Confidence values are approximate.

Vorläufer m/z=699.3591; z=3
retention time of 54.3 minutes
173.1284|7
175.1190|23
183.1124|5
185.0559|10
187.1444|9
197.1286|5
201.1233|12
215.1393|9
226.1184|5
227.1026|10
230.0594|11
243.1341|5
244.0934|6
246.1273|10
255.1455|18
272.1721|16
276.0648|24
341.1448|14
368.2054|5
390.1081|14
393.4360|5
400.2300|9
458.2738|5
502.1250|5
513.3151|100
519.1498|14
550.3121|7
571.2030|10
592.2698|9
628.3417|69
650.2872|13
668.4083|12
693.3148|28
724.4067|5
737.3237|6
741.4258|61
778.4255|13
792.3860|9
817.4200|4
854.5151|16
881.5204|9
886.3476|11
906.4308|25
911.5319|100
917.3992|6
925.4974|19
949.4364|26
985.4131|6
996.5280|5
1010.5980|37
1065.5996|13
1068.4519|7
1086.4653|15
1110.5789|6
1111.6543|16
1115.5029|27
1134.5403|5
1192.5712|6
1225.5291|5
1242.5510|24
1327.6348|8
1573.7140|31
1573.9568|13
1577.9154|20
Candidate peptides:
* C(cam)DNEPNRVTVGLLDLQPR (confidence 99%)
PTMs: carbamidomethylation on C1
Chemical formula: C87H146N28O30S
Mass error: +3.5 ppm
Explained intensity: 65%
Backbone bonds with an ion: 14 of 17
Precursor neutral mass: 2095.055 Da
Annotation: 175.12 y1, 272.17 y2, 400.23 y3, 513.32 y4, 628.34 y5, 741.43 y6, 854.52 y7, 911.53 y8, 1010.60 y9, 1111.65 y10, 1577.92 y14, 276.06 b2, 390.11 b3, 519.15 b4, 886.35 b7, 985.41 b8, 1086.47 b9, 1242.55 b11, 792.39 b14^2+, 255.15 y2-NH3, 502.13 b4-NH3, 1068.45 b9-H2O, 1225.53 b11-NH3, 173.13 int VT-CO, 183.11 int VT-H2O, 201.12 int VT, 226.12 int QP, 227.10 int EP, 244.09 int NE, 341.14 int NEP, 368.21 int PNR
Probably mixed in: FDAQGFAPQDINVTSSENR [z=3] - 592.27 y5, 693.31 y6, 737.32 b7, 906.43 y8, 1134.54 y10

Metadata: Organism of origin: Schistosoma mansoni. Proteins were cut into peptides with trypsin.